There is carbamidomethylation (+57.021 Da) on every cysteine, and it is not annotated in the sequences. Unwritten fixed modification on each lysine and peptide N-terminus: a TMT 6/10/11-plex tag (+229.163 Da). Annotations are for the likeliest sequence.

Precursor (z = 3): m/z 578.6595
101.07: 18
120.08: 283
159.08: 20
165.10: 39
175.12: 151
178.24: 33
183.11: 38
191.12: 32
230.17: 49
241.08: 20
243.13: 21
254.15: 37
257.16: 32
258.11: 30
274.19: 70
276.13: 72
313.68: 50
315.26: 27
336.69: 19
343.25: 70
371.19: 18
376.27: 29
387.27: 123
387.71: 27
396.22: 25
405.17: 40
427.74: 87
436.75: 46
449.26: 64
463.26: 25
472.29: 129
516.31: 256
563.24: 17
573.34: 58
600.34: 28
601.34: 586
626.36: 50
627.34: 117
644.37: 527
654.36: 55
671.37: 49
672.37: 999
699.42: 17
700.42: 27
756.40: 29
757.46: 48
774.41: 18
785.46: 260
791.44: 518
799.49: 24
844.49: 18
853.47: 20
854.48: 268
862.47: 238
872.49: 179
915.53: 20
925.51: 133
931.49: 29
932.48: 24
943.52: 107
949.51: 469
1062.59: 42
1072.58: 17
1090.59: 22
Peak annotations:
ion	m/z
imm Q	101.07
imm F	120.08
internal-SA	159.08
y1	175.12
whole tag	230.17
internal-EL	243.13
y2-NH3	257.16
internal-QE	258.11
y2	274.19
internal-FQ	276.13
y5-H2O²⁺	313.68
a1	315.26
b1	343.25
internal-QEL	371.19
y3	387.27
y6-NH3²⁺	387.71
y6²⁺	396.22
internal-FQE	405.17
b2	472.29
y4	516.31
a3	573.34
b3	601.34
y5-H2O	626.36
y5-NH3	627.34
y5	644.37
b4-H2O	654.36
b4	672.37
a5	757.46
y6-NH3	774.41
b5	785.46
y6	791.44
a6	844.49
b6-H2O	854.48
y7	862.47
b6	872.49
a7	915.53
b7-H2O	925.51
y8-H2O	931.49
y8-NH3	932.48
b7	943.52
y8	949.51
y9	1062.59
b8-H2O	1072.58
b8	1090.59
Proposed peptides: {"IEEALSAFQELVR": "very high"}
Intensity explained: 90%
Bond coverage: 12 of 12
Protein: Aspartate beta-hydroxylase (ASPH, A0ABI7WJA8)
Organism: Felis catus
Stretches of unproven order: none

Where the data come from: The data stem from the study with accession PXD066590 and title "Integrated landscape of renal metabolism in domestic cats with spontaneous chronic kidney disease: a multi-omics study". Sample: Felis catus. The sample: material: kidney cortex. Proteolysis: trypsin. What were the spectra measured on? Orbitrap Fusion Lumos.